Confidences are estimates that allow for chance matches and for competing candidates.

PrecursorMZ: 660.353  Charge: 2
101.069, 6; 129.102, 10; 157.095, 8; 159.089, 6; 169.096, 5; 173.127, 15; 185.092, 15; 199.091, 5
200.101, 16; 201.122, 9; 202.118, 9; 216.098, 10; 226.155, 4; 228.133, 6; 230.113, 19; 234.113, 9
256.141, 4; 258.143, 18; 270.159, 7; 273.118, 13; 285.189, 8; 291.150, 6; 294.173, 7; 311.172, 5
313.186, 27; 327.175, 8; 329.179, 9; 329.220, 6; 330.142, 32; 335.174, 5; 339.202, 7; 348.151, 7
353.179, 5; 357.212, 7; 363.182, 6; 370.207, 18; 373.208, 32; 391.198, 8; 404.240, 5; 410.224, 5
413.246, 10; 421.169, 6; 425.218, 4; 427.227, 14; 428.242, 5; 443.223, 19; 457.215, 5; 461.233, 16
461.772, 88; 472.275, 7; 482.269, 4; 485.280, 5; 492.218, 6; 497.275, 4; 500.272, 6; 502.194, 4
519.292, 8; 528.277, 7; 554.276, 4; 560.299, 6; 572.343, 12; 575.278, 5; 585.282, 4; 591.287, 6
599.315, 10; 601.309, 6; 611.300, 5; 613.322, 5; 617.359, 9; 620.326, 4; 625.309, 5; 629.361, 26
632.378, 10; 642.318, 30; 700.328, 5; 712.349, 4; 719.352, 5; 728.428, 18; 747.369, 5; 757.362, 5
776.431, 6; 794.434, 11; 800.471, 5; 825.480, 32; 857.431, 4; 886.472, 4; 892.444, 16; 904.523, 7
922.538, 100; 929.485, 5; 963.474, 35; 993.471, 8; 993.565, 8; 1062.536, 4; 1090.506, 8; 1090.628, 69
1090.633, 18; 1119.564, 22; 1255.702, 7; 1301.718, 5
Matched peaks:
129.102 y1-H2O
173.127 a2
201.122 b2
258.143 b3
329.220 a4
339.202 b4-H2O
357.212 b4
373.208 y3
428.242 b5
472.275 y4
601.309 y5
712.349 y6-NH3
892.444 y7
929.485 b9-H2O
963.474 y8
1062.536 y9
1119.564 y10
Suggested sequence: SLGVAYQEVPEK - probable, 90%
Modifications: none | Elemental formula: C59H94N14O20 | Calculated mass: 1318.6769 Da | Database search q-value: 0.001 | Precursor neutral mass: 1318.691 Da | Residues the ladder does not order: S1-L2, Y6-Q7, P10-K12

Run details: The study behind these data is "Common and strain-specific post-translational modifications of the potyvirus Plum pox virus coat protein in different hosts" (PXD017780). Conditions of this sample: material: purified virions; extract: phosphopeptide enrichment (IMAC). The protease here was trypsin. Source instrument: TripleTOF 5600.